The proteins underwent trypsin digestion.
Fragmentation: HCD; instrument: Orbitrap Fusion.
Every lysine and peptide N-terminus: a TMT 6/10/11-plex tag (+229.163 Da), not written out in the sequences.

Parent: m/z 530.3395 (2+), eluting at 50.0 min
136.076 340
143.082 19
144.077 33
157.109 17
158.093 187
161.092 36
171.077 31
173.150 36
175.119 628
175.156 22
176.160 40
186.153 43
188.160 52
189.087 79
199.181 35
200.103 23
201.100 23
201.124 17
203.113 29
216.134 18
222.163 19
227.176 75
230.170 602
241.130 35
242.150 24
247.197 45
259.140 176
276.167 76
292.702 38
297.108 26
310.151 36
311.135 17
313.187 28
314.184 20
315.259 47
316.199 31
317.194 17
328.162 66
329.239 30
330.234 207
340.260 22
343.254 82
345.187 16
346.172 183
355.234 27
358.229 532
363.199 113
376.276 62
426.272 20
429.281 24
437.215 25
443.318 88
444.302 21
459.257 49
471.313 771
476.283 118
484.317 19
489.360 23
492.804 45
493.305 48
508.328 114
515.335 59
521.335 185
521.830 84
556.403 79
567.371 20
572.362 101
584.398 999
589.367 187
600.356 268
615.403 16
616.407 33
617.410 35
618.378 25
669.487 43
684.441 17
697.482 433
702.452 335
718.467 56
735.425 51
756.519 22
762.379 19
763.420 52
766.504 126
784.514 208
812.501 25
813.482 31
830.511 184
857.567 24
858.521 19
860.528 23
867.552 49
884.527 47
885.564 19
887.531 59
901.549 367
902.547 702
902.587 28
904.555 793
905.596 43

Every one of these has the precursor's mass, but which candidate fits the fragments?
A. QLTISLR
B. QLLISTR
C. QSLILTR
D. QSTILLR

B, QLLISTR. Looking at matched b and y ions, we get 7 for A, 12 for B, 6 for C and 4 for D.

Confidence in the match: confident
Peak identities: {"b3": 584.40, "b2": 471.31, "y1": 175.12, "intact tag": 230.17, "b1": 358.23, "b4": 697.48, "y6": 702.45, "b5": 784.51, "a1": 330.23, "y1-NH3": 158.09, "y5": 589.37, "p-H2O 2+": 521.34, "y3-NH3": 346.17, "y2-NH3": 259.14, "b5-H2O": 766.50, "y4": 476.28, "y3": 363.20, "a2": 443.32, "p-NH3 2+": 521.83, "ST internal": 189.09, "a3": 556.40, "y2": 276.17, "LL internal": 227.18, "b6-H2O": 867.55, "y4-NH3": 459.26, "a4": 669.49, "ST-CO internal": 161.09, "LL-CO internal": 199.18, "ST-H2O internal": 171.08, "a6": 857.57, "LLI internal": 340.26, "a5": 756.52, "b3-NH3": 567.37, "b6": 885.56, "y1-H2O": 157.11, "y6-H2O": 684.44, "IS internal": 201.12, "y3-H2O": 345.19}